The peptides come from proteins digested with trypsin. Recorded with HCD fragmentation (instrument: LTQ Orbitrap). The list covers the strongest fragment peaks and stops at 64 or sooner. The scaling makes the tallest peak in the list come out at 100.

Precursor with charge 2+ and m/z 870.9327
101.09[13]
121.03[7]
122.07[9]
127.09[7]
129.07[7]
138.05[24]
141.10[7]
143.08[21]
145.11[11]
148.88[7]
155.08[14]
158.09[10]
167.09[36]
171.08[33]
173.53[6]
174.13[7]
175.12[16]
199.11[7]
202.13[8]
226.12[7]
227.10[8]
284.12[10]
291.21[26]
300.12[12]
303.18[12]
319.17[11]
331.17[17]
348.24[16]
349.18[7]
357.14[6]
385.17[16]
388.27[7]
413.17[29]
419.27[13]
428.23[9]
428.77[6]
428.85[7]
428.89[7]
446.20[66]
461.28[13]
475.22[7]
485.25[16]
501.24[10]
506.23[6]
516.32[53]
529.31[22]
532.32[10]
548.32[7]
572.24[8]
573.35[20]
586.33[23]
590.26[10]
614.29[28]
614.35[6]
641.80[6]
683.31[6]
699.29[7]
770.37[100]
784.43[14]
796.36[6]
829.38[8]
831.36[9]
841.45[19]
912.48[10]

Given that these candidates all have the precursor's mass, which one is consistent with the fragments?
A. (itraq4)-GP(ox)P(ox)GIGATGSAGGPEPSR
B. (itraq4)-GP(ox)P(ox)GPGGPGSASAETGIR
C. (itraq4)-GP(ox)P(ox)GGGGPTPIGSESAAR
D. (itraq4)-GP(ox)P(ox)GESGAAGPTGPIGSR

Answer: D
Matches (b and y ions) = 5 for A, 5 for B, 5 for C and 13 for D.

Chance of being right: 0.90
Fragment annotation: tag ion (145.11); y_1-NH3 (158.09); a_1 (174.13); y_1 (175.12); b_1 (202.13); internal AGP (226.12); internal P(ox)P(ox)G (284.12); internal P(ox)GE (300.12); y_3 (319.17); internal P(ox)P(ox)GE (413.17); b_3 (428.23); b_4 (485.25); y_5 (529.31); y_6 (586.33); b_5 (614.29); b_6-H2O (683.31); y_17^2 (770.37); y_8 (784.43); b_8 (829.38); y_9 (841.45); y_10 (912.48)